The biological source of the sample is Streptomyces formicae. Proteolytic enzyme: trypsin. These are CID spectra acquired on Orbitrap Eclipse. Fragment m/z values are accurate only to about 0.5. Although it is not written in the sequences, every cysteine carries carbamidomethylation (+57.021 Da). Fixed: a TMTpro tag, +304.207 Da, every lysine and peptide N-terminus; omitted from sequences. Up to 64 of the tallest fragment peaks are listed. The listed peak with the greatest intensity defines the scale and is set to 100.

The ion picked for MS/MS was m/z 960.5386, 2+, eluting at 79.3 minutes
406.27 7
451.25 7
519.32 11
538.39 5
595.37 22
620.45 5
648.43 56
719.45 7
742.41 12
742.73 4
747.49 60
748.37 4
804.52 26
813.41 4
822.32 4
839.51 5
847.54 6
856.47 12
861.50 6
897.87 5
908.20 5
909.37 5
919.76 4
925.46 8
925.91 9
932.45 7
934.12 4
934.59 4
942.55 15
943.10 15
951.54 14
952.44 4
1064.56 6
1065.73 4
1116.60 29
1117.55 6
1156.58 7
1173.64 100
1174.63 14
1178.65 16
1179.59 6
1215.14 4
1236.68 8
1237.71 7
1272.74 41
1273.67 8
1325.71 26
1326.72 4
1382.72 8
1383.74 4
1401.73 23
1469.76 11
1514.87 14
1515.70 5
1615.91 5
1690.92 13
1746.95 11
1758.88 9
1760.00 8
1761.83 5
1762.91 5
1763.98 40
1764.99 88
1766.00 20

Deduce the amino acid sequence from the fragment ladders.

The precursor, m/z 960.5386 with charge state 2+, has neutral mass 1919.063 Da.

y ions in order from the C-terminus, measured from water plus a proton (19.018):
y1 451.25: +432.23 = K(+304.21)
y2 538.39: +87.14 = S
y3 595.37: +56.98 = G
y4 742.41: +147.04 = F
y5 856.47: +114.06 = N
y7 1116.60: +260.13 = possibly E + M, or F + L/I, or L/I + M(+15.99), or P + Y (order not shown)
y8 1173.64: +57.04 = G
y9 1272.74: +99.10 = V
y10 1401.73: +128.99 = E
y11 1514.87: +113.14 = L/I
Beyond the last y ion, up to the whole peptide (MH+): 405.20 = T with the terminal +304.21

Here is the b series, read from the N-terminus and starting from a proton (1.007):
b1 406.27: +405.26 = T with the terminal +304.21
b2 519.32: +113.05 = L/I
b3 648.43: +129.11 = E
b4 747.49: +99.06 = V
b5 804.52: +57.03 = G
b7 1064.56: +260.04 = possibly E + M, or F + L/I, or L/I + M(+15.99), or P + Y (order not shown)
b8 1178.65: +114.09 = N
b9 1325.71: +147.06 = F
b10 1382.72: +57.01 = G
b11 1469.76: +87.04 = S
How far from the last b ion to MH+ minus water? 432.30 = K(+304.21)

These steps get as far as TLEVG{260.04}NFGSK, leaving the gaps open. Mass does not tell L from I, so L stands for either.

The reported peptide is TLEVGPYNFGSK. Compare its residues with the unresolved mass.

PY weighs 260.116, for the gap of 260.04.
Peptide mass: 1919.065 Da (calculated).

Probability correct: 99%
Ions assigned:
m/z 451.25: y1
m/z 538.39: y2
m/z 595.37: y3
m/z 742.41: y4
m/z 856.47: y5
m/z 1116.60: y7
m/z 1173.64: y8
m/z 1272.74: y9
m/z 1401.73: y10
m/z 1514.87: y11
m/z 406.27: b1
m/z 519.32: b2
m/z 648.43: b3
m/z 747.49: b4
m/z 804.52: b5
m/z 1064.56: b7
m/z 1178.65: b8
m/z 1325.71: b9
m/z 1382.72: b10
m/z 1469.76: b11
m/z 839.51: y5-NH3
m/z 1156.58: y8-NH3
m/z 620.45: a3
m/z 719.45: a4
m/z 951.54: parent-H2O++
m/z 748.37: b4 iso1
m/z 1065.73: b7 iso1
m/z 1117.55: y7 iso1
m/z 1174.63: y8 iso1
m/z 1179.59: b8 iso1
m/z 1273.67: y9 iso1
m/z 1326.72: b9 iso1
m/z 1515.70: y11 iso1